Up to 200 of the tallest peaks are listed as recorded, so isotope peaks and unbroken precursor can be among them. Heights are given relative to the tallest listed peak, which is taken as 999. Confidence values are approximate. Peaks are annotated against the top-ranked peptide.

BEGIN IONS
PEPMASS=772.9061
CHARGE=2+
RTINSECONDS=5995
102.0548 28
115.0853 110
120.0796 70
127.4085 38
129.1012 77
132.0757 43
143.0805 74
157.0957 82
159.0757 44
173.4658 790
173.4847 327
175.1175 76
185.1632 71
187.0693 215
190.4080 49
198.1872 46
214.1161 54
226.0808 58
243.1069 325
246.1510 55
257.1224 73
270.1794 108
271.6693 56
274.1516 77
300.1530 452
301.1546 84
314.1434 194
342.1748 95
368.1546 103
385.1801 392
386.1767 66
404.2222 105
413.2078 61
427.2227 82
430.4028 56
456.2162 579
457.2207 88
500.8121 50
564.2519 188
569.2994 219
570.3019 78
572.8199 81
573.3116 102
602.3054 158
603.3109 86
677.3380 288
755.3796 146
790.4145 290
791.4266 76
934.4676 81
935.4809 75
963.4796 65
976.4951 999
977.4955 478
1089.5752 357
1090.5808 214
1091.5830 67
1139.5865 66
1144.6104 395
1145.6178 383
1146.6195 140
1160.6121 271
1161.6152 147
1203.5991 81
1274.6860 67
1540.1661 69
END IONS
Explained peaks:
mz,ion
175.1175,y1
1089.5752,y9
1160.6121,y10
257.1224,b2
385.1801,b3
456.2162,b4
368.1546,b3-NH3
102.0548,imm. E
457.2207,b4 13C
1090.5808,y9 13C
1091.5830,y9 13C2
1161.6152,y10 13C
Ranking:
#1 QQQAVSETEKLQR: 90%
Modifications: none | Calculated mass: 1543.7954 Da | Precursor error: +1.4 ppm | Share of listed intensity explained: 22% | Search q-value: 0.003 | Source protein: Apoptosis-stimulating of p53 protein 1 (H4Q32_014687, A0ABQ8LMM8) | Order not fixed by the main ion series: V5-Q12

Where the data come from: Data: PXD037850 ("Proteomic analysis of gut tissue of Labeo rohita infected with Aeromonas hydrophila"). Sample origin: Labeo rohita. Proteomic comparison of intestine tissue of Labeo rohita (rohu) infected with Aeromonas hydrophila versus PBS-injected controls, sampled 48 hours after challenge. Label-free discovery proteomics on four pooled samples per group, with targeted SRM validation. Sample details: material: intestine tissue; treatment: vehicle (PBS injection); time: 48 hours post infection. Protein cleavage by trypsin. MS instrument: Orbitrap Fusion | fragmentation: HCD.